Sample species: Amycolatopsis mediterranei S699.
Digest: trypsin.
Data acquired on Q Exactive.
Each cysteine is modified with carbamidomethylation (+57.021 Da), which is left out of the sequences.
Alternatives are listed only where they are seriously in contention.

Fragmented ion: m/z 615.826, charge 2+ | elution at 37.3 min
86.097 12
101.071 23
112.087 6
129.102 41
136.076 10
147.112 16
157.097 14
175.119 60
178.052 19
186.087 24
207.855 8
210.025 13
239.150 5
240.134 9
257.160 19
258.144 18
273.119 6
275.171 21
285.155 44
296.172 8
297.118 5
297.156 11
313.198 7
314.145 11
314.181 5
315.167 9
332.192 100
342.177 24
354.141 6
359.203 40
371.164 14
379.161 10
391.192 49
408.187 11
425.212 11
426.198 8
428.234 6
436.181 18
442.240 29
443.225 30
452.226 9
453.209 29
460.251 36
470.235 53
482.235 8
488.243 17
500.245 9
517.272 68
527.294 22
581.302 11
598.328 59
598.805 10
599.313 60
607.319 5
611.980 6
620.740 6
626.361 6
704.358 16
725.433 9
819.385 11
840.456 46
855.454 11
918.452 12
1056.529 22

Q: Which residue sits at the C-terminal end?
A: Arginine, i.e. R.

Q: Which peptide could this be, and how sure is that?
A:
- GVRVDVVDTDR: 0.99

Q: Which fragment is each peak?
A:
112.087	immonium R-17
129.102	a2
157.097	b2
175.119	y1
273.119	y2-17
296.172	b3-17
313.198	b3
391.192	y3
527.294	b5
626.361	b6
704.358	y6
725.433	b7
819.385	y7
840.456	b8
918.452	y8
1056.529	b10

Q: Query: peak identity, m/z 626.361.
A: The identity of the m/z 626.361 peak is b6: the first 6 residues (GVRVDV), charge 1+.